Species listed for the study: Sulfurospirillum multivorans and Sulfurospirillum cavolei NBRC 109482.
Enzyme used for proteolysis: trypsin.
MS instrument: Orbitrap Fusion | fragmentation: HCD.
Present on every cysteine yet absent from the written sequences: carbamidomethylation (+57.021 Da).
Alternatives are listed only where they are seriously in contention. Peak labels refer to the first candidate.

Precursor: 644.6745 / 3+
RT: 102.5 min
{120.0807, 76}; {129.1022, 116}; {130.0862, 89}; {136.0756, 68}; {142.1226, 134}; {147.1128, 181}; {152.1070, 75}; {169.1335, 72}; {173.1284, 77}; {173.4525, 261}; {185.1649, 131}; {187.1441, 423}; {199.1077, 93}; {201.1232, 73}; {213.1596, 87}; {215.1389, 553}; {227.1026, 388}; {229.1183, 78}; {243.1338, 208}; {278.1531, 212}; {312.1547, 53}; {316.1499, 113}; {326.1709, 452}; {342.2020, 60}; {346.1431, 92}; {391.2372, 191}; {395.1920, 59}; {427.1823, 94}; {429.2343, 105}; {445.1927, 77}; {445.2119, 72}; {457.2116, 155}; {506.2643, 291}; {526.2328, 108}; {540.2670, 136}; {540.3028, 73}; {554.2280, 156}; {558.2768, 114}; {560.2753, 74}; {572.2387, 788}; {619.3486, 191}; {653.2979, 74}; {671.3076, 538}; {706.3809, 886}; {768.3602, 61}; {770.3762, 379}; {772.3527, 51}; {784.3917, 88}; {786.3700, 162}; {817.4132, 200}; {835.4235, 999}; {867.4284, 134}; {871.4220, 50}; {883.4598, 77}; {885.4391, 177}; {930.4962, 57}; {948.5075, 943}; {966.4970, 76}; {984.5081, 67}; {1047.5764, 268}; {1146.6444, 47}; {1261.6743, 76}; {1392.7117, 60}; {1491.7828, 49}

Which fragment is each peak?
y1-H2O: 129.10
y1-NH3: 130.09
y1: 147.11
int(SI-CO): 173.13
int(VL-CO): 185.16
a2: 187.14
int(TP): 199.11
int(SI): 201.12
int(VL): 213.16
b2: 215.14
int(PE): 227.10
int(EV): 229.12
int(LE): 243.13
y2: 278.15
int(SID): 316.15
int(PEV): 326.17
int(VLE): 342.20
int(VMD): 346.14
y3: 391.24
int(VLES): 429.23
int(ESID): 445.19
int(VMDV): 445.21
int(PEVM): 457.21
y4: 506.26
b5: 540.30
int(PEVMD): 572.24
y5: 619.35
int(PEVMDV): 671.31
y6: 706.38
b7-H2O: 768.36
b7: 786.37
y7-H2O: 817.41
y7: 835.42
b8-H2O: 867.43
b8: 885.44
y8-H2O: 930.50
y8: 948.51
b9-H2O: 966.50
b9: 984.51
y9: 1047.58
y10: 1146.64
y11: 1261.67
y12: 1392.71
y13: 1491.78

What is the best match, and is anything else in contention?
LTPEVMDVVLESIDLMK
ID confidence: 0.99